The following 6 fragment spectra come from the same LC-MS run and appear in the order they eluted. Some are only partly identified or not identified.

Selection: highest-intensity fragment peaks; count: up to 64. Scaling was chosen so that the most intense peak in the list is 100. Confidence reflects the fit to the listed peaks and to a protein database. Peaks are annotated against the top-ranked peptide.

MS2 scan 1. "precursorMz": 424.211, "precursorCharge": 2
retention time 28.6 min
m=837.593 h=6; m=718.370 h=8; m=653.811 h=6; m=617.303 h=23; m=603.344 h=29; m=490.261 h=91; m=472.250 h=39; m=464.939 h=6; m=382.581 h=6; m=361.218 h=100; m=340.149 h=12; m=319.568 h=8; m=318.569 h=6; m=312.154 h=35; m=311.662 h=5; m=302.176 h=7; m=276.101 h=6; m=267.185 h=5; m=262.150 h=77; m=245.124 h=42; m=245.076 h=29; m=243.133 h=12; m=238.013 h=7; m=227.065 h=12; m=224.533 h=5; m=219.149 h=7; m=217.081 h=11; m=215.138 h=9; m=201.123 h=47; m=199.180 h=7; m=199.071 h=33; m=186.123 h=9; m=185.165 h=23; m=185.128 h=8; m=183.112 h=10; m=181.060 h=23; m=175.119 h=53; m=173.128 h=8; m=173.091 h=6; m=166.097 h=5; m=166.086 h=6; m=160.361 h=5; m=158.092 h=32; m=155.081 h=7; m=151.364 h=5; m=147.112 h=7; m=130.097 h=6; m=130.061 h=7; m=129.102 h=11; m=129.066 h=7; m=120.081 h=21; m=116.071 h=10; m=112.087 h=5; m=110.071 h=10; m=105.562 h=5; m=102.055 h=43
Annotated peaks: 175.119 -> y1+, 262.150 -> y2+, 361.218 -> y3+, 490.261 -> y4+, 603.344 -> y5+, 302.176 -> y5++, 718.370 -> y6+, 245.076 -> b2+, 158.092 -> y1-NH3+, 245.124 -> y2-NH3+, 472.250 -> y4-H2O+, 227.065 -> b2-H2O+, 340.149 -> b3-H2O+, 102.055 -> a1+, 217.081 -> a2+, 215.138 -> internal IE-CO, 243.133 -> internal IE, 112.087 -> Imm-R-NH3
Match: EDIEVSR [98%]
Molecular formula: C34H58N10O15
Bond coverage: 6 of 6
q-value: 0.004
Stretches of unproven order: none

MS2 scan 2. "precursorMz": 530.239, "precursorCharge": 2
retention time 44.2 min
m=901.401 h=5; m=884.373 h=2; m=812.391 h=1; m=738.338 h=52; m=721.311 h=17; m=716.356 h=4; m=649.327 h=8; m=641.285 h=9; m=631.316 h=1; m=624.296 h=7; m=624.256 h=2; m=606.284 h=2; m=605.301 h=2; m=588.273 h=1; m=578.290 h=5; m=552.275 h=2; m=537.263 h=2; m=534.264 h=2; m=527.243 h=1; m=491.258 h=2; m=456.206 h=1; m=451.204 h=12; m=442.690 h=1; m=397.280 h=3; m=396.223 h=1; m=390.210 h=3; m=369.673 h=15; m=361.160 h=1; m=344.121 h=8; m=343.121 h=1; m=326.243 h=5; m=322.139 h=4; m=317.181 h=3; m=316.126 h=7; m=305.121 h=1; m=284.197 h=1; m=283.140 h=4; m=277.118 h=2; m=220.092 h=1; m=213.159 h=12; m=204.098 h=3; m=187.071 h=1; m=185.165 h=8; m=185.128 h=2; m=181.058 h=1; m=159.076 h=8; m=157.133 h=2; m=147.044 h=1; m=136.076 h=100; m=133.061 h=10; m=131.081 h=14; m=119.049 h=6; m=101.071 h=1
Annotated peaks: no ion series assigned
Match: unknown

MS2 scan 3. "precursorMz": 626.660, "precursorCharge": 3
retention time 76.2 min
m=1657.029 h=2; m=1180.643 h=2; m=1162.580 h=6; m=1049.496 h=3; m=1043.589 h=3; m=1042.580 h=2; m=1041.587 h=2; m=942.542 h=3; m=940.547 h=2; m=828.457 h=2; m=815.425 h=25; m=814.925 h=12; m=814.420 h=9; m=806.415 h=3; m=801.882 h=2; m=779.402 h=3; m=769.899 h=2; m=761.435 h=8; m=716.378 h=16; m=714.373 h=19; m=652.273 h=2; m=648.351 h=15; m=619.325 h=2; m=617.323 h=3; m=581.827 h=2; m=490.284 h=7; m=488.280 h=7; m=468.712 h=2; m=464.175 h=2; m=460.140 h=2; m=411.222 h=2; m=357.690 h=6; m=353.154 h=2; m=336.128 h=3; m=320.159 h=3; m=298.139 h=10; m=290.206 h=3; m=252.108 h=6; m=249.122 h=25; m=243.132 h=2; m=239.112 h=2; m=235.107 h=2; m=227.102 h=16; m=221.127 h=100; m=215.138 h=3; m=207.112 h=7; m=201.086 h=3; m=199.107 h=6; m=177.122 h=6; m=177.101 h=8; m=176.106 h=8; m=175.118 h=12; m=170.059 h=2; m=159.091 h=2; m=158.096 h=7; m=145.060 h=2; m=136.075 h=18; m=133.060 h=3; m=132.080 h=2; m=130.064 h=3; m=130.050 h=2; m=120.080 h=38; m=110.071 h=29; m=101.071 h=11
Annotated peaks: no ion series assigned
Match: no peptide assigned

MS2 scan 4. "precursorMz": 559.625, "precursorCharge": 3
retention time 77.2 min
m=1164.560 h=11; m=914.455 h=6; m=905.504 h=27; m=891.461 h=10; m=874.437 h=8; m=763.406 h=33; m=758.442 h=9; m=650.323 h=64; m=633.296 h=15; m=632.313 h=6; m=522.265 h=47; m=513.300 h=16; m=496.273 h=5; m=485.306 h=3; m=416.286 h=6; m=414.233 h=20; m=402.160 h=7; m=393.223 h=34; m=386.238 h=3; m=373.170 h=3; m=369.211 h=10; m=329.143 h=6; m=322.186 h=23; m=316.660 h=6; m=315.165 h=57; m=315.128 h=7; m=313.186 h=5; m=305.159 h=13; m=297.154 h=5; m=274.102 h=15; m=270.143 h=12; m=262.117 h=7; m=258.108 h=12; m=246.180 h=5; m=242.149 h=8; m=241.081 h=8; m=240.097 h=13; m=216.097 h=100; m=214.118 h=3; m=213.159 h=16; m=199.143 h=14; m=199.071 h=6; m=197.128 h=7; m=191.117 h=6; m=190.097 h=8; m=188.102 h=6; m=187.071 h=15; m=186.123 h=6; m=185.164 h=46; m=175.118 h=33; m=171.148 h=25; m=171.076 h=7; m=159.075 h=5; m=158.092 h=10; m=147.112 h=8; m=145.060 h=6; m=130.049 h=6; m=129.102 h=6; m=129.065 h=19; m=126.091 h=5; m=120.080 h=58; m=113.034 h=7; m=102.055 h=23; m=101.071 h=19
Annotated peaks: no ion series assigned
Match: no peptide assigned

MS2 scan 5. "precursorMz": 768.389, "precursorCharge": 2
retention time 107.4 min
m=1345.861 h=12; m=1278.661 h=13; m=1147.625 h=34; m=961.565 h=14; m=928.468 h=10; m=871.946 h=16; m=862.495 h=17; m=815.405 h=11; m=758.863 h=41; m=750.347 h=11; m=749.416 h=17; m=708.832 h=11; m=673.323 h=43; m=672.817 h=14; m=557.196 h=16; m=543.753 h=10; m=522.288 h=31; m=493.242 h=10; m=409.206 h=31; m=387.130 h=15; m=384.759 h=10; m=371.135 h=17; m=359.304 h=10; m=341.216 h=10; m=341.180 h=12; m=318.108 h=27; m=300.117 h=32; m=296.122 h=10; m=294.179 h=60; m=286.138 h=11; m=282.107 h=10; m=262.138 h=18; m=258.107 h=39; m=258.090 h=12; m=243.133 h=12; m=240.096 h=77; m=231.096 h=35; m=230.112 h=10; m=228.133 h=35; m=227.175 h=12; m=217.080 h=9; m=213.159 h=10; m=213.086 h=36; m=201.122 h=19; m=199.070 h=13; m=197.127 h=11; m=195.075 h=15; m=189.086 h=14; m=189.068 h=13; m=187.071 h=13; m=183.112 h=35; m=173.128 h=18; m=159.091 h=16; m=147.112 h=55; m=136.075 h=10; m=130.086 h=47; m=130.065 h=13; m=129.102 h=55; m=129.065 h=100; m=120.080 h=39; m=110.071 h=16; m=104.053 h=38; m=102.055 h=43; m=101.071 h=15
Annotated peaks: 147.112 -> y1+, 262.138 -> y2+, 409.206 -> y3+, 522.288 -> y4+, 749.416 -> y6+, 862.495 -> y7+, 961.565 -> y8+, 1147.625 -> y10+, 1278.661 -> y11+, 258.107 -> b2+, 129.102 -> y1-H2O+, 130.086 -> y1-NH3+, 240.096 -> b2-H2O+, 371.135 -> b3-H2O+, 557.196 -> b5-H2O+, 102.055 -> a1+, 230.112 -> a2+, 286.138 -> internal GEV, 318.108 -> internal MGE, 341.216 -> internal INI, 101.071 -> Imm-Q, 104.053 -> Imm-M, 120.080 -> Imm-F
Match: EQMGEVINIIFDK [99%]
Molecular formula: C68H110N16O22S
Bond coverage: 9 of 12
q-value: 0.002
Stretches of unproven order: E1-Q2, G4-E5, N8-I9

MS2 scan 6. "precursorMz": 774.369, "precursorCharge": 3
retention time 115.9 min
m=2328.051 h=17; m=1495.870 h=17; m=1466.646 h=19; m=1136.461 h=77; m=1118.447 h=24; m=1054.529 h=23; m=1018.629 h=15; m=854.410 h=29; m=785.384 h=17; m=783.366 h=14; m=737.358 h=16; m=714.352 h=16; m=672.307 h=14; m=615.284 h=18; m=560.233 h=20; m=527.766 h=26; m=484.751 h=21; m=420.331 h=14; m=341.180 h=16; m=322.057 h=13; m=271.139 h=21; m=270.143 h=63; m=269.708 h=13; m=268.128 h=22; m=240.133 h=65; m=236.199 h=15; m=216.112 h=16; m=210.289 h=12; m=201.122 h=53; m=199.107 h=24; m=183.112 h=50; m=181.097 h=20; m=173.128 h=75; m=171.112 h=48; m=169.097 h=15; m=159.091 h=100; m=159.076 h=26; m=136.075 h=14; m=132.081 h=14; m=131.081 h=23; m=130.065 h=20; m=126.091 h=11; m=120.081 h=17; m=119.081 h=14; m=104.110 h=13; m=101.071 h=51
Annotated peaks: no ion series assigned
Match: none found

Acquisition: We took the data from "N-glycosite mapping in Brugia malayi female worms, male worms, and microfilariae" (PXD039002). Sampled organism(s): Brugia malayi. The study maps N-linked glycosylation sites across the proteome of the filarial parasite Brugia malayi at three host stages: adult female worms, adult male worms and microfilariae. Tryptic peptides were deglycosylated with PNGase F in 18O water, either without enrichment (total) or after Fbs1-GYR enrichment of N-glycopeptides. Each stage sample was a pooled lysate analysed in technical triplicate. Sample details: material: whole worms; time: adult female; treatment: PNGase F deglycosylation in 18O water; extract: total tryptic peptides (no enrichment). Enzyme used for proteolysis: trypsin. The mass spectrometer used was Q Exactive, with HCD as the fragmentation method.